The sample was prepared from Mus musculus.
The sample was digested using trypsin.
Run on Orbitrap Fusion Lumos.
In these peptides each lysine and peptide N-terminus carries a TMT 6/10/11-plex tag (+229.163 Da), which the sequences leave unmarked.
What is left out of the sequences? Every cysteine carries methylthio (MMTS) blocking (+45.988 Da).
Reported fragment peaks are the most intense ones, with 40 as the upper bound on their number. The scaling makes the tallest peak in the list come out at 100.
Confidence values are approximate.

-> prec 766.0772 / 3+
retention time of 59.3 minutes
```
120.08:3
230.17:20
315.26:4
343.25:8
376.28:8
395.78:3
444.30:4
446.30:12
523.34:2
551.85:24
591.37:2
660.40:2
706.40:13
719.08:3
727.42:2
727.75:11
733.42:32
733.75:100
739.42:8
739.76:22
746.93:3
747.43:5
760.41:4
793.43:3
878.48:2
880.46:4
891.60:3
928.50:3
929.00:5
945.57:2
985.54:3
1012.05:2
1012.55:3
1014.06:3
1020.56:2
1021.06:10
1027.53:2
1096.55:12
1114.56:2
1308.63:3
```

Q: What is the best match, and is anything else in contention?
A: LTFDSSFS(ph)PNTGKK - 99%

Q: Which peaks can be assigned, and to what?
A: {"y1 +K": 376.28, "y3²⁺ +GK": 395.78, "y4 +T": 891.60, "y4²⁺": 446.30, "y6²⁺ +PN": 551.85, "b1 +L": 343.25, "b2 +T": 444.30, "b3 +F": 591.37, "b4 +D": 706.40, "b5 +S": 793.43, "b6 +S": 880.46, "b7 +F": 1027.53, "y10-H3PO4²⁺": 746.93, "y13-H3PO4²⁺": 928.50, "b8-H3PO4": 1096.55, "a1": 315.26, "precursor-H3PO4³⁺": 733.42, "precursor-NH3³⁺": 760.41, "immonium F": 120.08, "tag ion": 230.17, "y10-H3PO4²⁺ M+1": 747.43, "y13-H3PO4²⁺ M+1": 929.00}